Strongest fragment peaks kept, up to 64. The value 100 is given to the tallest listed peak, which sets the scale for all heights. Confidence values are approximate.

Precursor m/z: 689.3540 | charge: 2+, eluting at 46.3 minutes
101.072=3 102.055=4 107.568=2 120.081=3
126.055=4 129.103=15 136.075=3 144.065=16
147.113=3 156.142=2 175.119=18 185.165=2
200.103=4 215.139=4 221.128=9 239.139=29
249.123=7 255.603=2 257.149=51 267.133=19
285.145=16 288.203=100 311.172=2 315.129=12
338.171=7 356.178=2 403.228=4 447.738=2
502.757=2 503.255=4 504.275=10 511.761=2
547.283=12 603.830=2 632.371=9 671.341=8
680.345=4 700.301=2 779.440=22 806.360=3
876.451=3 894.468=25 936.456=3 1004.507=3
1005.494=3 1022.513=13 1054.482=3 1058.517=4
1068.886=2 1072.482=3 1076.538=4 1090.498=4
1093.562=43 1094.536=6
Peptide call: (ac)-EIAQDFKTDLR (medium)
Marked peaks: 175.119 y1 | 288.203 y2 | 403.228 y3 | 504.275 y4 | 632.371 y5 | 779.440 y6 | 894.468 y7 | 447.738 y7++ | 1022.513 y8 | 511.761 y8++ | 1093.562 y9 | 547.283 y9++ | 603.830 y10++ | 285.145 b2 | 356.178 b3 | 1090.498 b9 | 876.451 y7-H2O | 1004.507 y8-H2O | 1005.494 y8-NH3 | 502.757 y8-H2O++ | 503.255 y8-NH3++ | 1076.538 y9-NH3 | 267.133 b2-H2O | 338.171 b3-H2O | 1072.482 b9-H2O | 144.065 a1 | 257.149 a2 | 680.345 prec-H2O++ | 200.103 int(AQ) | 315.129 int(AQD) | 101.072 imm(Q) | 102.055 imm(E) | 120.081 imm(F)

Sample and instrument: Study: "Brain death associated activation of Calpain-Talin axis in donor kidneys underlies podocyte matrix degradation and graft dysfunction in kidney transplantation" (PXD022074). The sample was taken from Homo sapiens. The study asks whether proteolytic degradation of podocyte cytoskeletal proteins in kidneys donated after brain death relates to post-transplant graft dysfunction. Pooled donor kidney biopsies from suboptimal and good outcome groups were separated by SDS-PAGE, and gel lanes were cut into slices for protein topography and migration analysis (PROTOMAP). Each pool was run in two aliquot lanes. The sample: run type: fraction series; material: kidney cortex biopsy, pooled; fraction: gel slice 22. The digesting enzyme was trypsin. Recorded on Q Exactive HF.